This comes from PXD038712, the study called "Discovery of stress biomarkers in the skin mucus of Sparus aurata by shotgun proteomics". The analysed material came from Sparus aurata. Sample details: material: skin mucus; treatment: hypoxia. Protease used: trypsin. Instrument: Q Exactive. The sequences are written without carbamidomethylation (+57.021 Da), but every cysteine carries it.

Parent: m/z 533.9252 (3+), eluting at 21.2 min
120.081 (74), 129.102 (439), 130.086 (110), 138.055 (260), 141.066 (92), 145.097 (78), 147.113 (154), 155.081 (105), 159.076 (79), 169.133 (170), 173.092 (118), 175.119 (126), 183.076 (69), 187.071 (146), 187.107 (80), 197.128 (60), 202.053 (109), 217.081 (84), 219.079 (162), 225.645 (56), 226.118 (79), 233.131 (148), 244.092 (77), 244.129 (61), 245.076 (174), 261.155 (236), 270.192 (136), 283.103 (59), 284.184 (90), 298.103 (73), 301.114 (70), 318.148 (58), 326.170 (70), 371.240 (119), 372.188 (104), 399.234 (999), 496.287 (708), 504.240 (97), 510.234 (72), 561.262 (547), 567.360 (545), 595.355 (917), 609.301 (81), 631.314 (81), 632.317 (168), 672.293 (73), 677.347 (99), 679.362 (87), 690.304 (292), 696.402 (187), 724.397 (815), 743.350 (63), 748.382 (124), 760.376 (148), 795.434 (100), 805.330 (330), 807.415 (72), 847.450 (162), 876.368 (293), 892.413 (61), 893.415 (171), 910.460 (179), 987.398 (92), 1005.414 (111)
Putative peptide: RLEPVEADEGNENK
Confidence: high
Modified residues: none
Theoretical neutral mass: 1598.7536 Da
Share of listed intensity explained: 73%
Residues whose order the peaks leave open: R1-L2, N11-E12
Ions assigned: 399.234 [b3] | 595.355 [b5] | 724.397 [b6] | 496.287 [b4] | 561.262 [y5] | 567.360 [a5] | 129.102 [y1-H2O] | 805.330 [y7] | 876.368 [y8] | 690.304 [y6] | 261.155 [y2] | 696.402 [a6] | 910.460 [b8] | 245.076 [internal-DE] | 169.133 [internal-PV-CO] | 147.113 [y1] | 187.071 [internal-AD] | 270.192 [b2] | 371.240 [a3] | 1005.414 [y9] | 130.086 [y1-NH3] | 372.188 [y3-H2O] | 795.434 [b7] | 504.240 [y4] | 987.398 [y9-H2O] | 217.081 [internal-DE-CO] | 159.076 [internal-AD-CO] | 244.092 [internal-NE] | 672.293 [y6-H2O] | 326.170 [internal-EPV] | 301.114 [internal-EGN] | 244.129 [y2-NH3] | 197.128 [internal-PV] | 283.103 [internal-EGN-H2O]